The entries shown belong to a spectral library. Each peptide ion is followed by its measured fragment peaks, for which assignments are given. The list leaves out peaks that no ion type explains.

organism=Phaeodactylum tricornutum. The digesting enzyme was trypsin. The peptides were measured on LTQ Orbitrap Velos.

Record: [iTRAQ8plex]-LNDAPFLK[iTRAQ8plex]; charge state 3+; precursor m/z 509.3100
217.134	11	int(PF-CO)
230.077	5	int(ND)
245.128	13	int(PF)
282.703	9	y2++
305.209	10	cleaved tag
404.764	92	y4++
418.292	16	b1
451.315	73	y1
532.332	4	b2
564.398	44	y2
647.363	61	b3
690.405	8	a4
711.468	25	y3
718.400	100	b4
808.520	50	y4
962.522	28	b6
Confidence: 99%

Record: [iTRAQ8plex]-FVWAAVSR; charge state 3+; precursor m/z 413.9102
143.081	4	int(AA)
143.117	3	int(AV-CO)
159.092	87	Imm-W
171.113	4	int(AV)
175.119	18	y1
245.124	14	y2-NH3
258.124	4	int(WA)
262.151	8	y2
305.210	14	cleaved tag
336.677	11	y6-NH3++
344.192	3	y3-NH3
361.220	19	y3
424.285	14	a1
432.256	58	y4
452.279	100	b1
503.294	79	y5
523.353	13	a2
551.347	50	b2
689.372	45	y6
709.430	5	a3
737.429	7	b3
788.445	3	y7
Confidence: 99%

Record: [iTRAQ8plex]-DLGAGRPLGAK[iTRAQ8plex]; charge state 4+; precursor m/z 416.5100
101.071	2	int(GA-CO)
129.065	2	int(GA)
171.111	2	int(LG)
226.161	2	y1++
342.189	2	int(GAGR)
420.235	55	b1
451.315	26	y1
501.820	38	y7++
528.829	1	y8-NH3++
533.323	7	b2
537.339	31	y8++
562.335	3	b9-H2O++
565.849	100	y9++
571.334	9	b9++
572.329	2	b3-H2O
579.374	2	y3
590.340	9	b3
606.850	2	b10++
622.393	5	y10++
789.505	3	y5
Confidence: 99%

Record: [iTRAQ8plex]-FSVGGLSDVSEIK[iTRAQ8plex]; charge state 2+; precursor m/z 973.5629
228.134	14	int(GGL)
305.209	40	cleaved tag
424.284	33	a1
451.316	86	y1
452.279	100	b1
511.316	12	a2
521.299	36	b2-H2O
539.308	72	b2
564.398	27	y2
610.383	21	a3
620.368	19	b3-H2O
638.378	35	b3
693.442	10	y3
695.399	16	b4
752.421	41	b5
780.472	25	y4
837.509	12	a6
865.504	18	b6
879.543	13	y5
934.529	8	b7-H2O
952.537	12	b7
1049.547	8	b8-H2O
1067.565	72	b8
1166.631	15	b9
1235.656	7	b10-H2O
1253.668	9	b10
1308.725	10	y10
1382.701	17	b11
Confidence: 99%

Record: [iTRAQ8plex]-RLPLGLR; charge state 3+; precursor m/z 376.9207
112.087	11	Imm-R-NH3
143.117	4	int(LG-CO)
158.092	16	y1-NH3
171.112	3	int(LG)
175.119	54	y1
183.149	9	int(LP-CO)
211.144	5	int(LP)
231.158	75	b1++
268.165	4	int(PLG)
271.176	4	y2-NH3
278.184	33	y5++
287.701	16	b2++
328.196	5	y3-NH3
336.228	12	b3++
345.225	38	y3
370.917	6	parent-H2O+++
392.769	9	b4++
421.280	66	b5++
441.283	3	y4-NH3
458.308	34	y4
461.314	3	b1
477.822	15	b6++
538.335	6	y5-NH3
555.361	100	y5
557.367	34	b2-NH3
668.444	24	y6
784.541	3	b4
824.537	3	b5-NH3
841.555	18	b5
Confidence: 99%

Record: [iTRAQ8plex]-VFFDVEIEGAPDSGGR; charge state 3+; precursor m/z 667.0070
102.055	29	Imm-E
175.119	6	y1
187.071	7	int(EG)
187.108	8	int(DV-CO)
201.122	3	int(VE-CO)
213.088	5	int(PD)
215.103	4	int(DV)
215.139	14	int(EI-CO)
225.121	3	int(EI-H2O)
229.118	5	int(VE)
243.133	10	int(EI)
263.104	10	int(FD)
289.161	4	y3
294.640	30	y6++
300.156	6	int(IEG)
359.169	3	y4-NH3
376.194	56	y4
376.284	4	a1
404.278	59	b1
410.172	14	int(FFD)
491.219	11	y5
551.346	31	b2
571.245	10	y6-NH3
588.273	88	y6
659.307	14	y7
670.414	3	a3
698.412	12	b3
716.332	93	y8
813.441	100	b4
827.364	11	y9-H2O
845.375	61	y9
912.511	31	b5
958.458	23	y10
1041.553	81	b6
1087.491	8	y11
1154.646	7	b7
1155.640	9	b7 isotope
Confidence: 99%